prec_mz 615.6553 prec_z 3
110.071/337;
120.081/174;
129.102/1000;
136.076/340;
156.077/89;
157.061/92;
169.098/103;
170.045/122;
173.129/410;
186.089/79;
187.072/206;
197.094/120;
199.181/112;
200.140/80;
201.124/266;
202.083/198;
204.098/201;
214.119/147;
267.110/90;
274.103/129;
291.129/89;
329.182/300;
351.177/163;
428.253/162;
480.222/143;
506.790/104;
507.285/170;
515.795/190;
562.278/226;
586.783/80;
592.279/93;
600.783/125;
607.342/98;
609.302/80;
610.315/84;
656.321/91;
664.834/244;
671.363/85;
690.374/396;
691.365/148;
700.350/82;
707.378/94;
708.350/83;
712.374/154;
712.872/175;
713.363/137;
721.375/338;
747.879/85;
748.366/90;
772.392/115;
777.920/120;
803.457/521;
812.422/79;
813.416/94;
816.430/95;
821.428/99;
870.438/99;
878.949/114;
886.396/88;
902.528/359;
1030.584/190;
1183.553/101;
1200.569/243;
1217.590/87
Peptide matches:
1. VNHEKYDNSLKIISNA - firm
Molecular formula: C80H129N23O27
Explained intensity: 38%
Cleavages seen: 9 of 15
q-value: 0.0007
Precursor neutral mass: 1843.944 Da
Interpreted peaks: 110.071 [Imm-H], 136.076 [Imm-Y], 186.089 [y2-H2O], 187.072 [y2-NH3], 197.094 [b2-NH3], 204.098 [y2], 214.119 [b2], 274.103 [y3-NH3], 291.129 [y3], 351.177 [b3], 480.222 [b4], 592.279 [b10-NH3++], 600.783 [b10++], 610.315 [y11-H2O++], 656.321 [b11-NH3++], 664.834 [b11++], 712.374 [b12-H2O++], 712.872 [b12-NH3++], 721.375 [b12++], 747.879 [y13++], 777.920 [b13++], 812.422 [b14-H2O++], 816.430 [y14++], 821.428 [b14++], 886.396 [b7], 1183.553 [b10-NH3], 1200.569 [b10]
Looks chimeric with: SLQVLKNARAM [z=2] - 201.124 [b2], 329.182 [b3], 428.253 [b4], 562.278 [y5], 690.374 [y6], 803.457 [y7], 902.528 [y8], 1030.584 [y9]

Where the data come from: Species in the dataset: Escherichia coli and Homo sapiens. Conditions of this sample: strain: A549; material: cells. Digestion enzyme: none used. Fragmentation by HCD; spectra measured on Orbitrap Exploris 480.